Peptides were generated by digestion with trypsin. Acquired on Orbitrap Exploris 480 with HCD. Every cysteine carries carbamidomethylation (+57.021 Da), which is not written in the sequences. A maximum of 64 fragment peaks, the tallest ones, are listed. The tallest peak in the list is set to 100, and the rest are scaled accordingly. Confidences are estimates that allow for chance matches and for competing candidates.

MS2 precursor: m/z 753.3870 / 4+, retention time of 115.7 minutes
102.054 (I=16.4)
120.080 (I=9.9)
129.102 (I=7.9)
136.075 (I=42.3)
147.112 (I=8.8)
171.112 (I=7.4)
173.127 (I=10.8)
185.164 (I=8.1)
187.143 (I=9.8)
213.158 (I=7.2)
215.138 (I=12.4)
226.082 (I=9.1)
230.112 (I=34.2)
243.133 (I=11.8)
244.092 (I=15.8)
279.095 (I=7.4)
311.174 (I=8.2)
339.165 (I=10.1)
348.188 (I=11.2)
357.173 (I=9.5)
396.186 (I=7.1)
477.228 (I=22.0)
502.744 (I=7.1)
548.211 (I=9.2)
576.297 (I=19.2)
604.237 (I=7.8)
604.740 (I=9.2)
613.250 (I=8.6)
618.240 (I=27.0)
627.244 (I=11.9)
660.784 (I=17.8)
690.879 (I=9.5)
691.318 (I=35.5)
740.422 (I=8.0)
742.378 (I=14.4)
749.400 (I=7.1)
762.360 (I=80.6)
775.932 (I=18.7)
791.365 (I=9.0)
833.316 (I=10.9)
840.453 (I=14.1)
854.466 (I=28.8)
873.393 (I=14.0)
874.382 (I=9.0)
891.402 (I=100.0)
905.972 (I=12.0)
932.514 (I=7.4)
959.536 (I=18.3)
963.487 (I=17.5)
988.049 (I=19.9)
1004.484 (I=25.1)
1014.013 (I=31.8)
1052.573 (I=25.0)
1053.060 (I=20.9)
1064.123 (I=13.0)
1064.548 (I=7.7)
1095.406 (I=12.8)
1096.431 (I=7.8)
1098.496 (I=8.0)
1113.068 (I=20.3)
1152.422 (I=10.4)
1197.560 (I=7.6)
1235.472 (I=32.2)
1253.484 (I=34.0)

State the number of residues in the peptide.
26 residues long.

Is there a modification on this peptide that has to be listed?
None to report.

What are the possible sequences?
1. ENIITTNPTTDMEAVSQILQEHRIEK: very high, 99%

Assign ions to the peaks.
102.054  a1+
129.102  y1-H2O+
147.112  y1+
226.082  b2-H2O+
244.092  b2+
339.165  b3-H2O+
357.173  b3+
690.879  y11++
740.422  y12++
742.378  y19+++
775.932  y13++
840.453  y14++
905.972  y15++
963.487  y16++
1014.013  y17++
1052.573  y8+
1113.068  y19++
Probably co-isolated: YDTMHGQFDGTIEADVENSK (3+, m/z 753.00): b2+ 279.095, y3+ 348.188, y4+ 477.228, y5+ 576.297, y6+ 691.318, y7+ 762.360, b7+ 833.316, y8+ 891.402, y9+ 1004.484, b11+ 1253.484